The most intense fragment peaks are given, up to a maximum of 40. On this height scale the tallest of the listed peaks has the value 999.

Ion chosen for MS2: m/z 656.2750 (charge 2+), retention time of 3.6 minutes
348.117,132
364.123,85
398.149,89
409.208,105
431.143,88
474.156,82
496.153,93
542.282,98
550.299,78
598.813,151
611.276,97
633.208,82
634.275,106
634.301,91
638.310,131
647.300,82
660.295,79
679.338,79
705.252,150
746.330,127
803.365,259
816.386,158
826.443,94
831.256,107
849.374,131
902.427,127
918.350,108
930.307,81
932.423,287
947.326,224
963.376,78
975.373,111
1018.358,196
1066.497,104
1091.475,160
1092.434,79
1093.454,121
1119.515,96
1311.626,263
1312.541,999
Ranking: {"[+57.0215]-YC[+57.0215]DHENAAFK": "80%", "YC[+57.0215]D[+57.0215]HENAAFK": "5%"}
The peaks do not settle the modification site.
Observed mass: 1310.535 Da
What each peak is (first sequence): 550.299 (y(5)+), 679.338 (y(6)+), 816.386 (y(7)+), 1091.475 (y(9)+), 496.153 (b(3)+), 633.208 (b(4)+), 947.326 (b(7)+), 1018.358 (b(8)+), 930.307 (b(7)-NH3+)

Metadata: The sample was prepared from Mus musculus. Sample conditions: material: sperm; genotype: wild type; extract: urea lysate, trypsin digest. The proteins were cleaved with trypsin. Instrument used: timsTOF Pro.